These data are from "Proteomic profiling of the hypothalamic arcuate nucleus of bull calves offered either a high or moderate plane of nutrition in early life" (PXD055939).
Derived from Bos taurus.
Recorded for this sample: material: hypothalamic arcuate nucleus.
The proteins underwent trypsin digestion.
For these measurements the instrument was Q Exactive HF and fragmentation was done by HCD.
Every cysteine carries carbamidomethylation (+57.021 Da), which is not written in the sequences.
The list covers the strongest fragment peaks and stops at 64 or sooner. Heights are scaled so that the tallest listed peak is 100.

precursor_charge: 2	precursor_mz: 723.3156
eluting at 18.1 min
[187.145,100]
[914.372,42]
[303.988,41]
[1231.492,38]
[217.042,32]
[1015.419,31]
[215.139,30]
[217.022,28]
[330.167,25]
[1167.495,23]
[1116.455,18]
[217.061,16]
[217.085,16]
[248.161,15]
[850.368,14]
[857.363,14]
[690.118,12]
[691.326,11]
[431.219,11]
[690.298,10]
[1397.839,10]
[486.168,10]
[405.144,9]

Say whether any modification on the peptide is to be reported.
Yes, it carries oxidation on M8.

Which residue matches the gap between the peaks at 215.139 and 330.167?
The peaks are 115.028 apart, matching aspartate (D) with residue mass 115.027.

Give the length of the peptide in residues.
13 amino acid residues.

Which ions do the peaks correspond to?
a2	187.145
y8	914.372
y11	1231.492
y9	1015.419
b2	215.139
b3	330.167
y11-CH4SO	1167.495
y10	1116.455
y2	248.161
y8-CH4SO	850.368
y7	857.363
b4	431.219

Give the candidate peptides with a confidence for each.
TLDTTGCM(ox)SSQTK
Chance of being right: 99%

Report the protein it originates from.
Carnitine O-palmitoyltransferase 1, muscle isoform (CPT1A, A0A3Q1M507), residues 90 to 102.

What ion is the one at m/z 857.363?
The ion at m/z 857.363 is y7, corresponding to the last 7 residues (CMSSQTK), charge 1+.